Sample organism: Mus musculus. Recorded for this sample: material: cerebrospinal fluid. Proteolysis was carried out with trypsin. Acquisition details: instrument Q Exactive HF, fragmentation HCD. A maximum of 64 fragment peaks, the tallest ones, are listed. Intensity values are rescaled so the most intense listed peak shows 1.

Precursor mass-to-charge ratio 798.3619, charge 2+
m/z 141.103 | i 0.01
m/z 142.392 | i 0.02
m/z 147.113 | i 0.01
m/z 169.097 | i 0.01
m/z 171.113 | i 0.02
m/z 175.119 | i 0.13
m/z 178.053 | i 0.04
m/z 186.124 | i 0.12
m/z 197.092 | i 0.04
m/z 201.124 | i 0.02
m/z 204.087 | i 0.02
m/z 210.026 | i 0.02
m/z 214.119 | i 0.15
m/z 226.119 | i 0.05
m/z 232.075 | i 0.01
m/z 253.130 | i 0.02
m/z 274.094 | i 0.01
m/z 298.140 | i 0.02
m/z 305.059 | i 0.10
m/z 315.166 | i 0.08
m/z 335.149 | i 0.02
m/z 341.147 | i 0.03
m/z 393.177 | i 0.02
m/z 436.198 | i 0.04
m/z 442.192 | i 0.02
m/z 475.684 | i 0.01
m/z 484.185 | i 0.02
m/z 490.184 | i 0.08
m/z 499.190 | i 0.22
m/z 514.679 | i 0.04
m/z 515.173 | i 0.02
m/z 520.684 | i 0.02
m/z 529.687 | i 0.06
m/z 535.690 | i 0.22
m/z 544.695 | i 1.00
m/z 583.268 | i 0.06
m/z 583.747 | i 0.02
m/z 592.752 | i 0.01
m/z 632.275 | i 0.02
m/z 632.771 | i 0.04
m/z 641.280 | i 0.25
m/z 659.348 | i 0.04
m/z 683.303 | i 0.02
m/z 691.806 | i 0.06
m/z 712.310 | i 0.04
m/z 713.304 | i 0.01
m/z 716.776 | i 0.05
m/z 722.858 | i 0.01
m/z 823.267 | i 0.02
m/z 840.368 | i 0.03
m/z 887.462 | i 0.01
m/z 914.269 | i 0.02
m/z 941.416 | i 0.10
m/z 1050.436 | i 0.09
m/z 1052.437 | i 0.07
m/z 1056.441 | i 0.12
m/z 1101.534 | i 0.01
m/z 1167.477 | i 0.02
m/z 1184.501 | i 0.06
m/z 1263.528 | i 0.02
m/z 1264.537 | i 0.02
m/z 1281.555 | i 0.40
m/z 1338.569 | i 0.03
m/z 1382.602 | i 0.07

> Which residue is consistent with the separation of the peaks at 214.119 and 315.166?
It works out to 101.047, which fits threonine (T) (residue mass 101.048).

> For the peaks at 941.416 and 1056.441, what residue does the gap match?
gap=115.025; residue=aspartate (D); residue mass=115.027

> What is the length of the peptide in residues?
13 amino acid residues.

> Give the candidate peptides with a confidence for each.
NVTPQDTQEFTC[+57.0215]R
Assignment confidence: confident
Runners-up: none close

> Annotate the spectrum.
1281.56  y10+
641.28  y10++
214.12  b2+
175.12  y1+
186.12  a2+
1056.44  y8+
941.42  y7+
315.17  b3+
1382.60  y11+
691.81  y11++
1184.50  y9+
583.27  y4+
226.12  internal PQ
632.77  y10-NH3++
712.31  y5+
436.20  y3+
197.09  b2-NH3+
341.15  internal PQD
840.37  y6+
1264.54  y10-NH3+
1167.48  y9-NH3+
298.14  b3-NH3+
335.15  y2+
583.75  y9-H2O++
632.28  y10-H2O++
442.19  internal TPQD
201.12  internal VT
592.75  y9++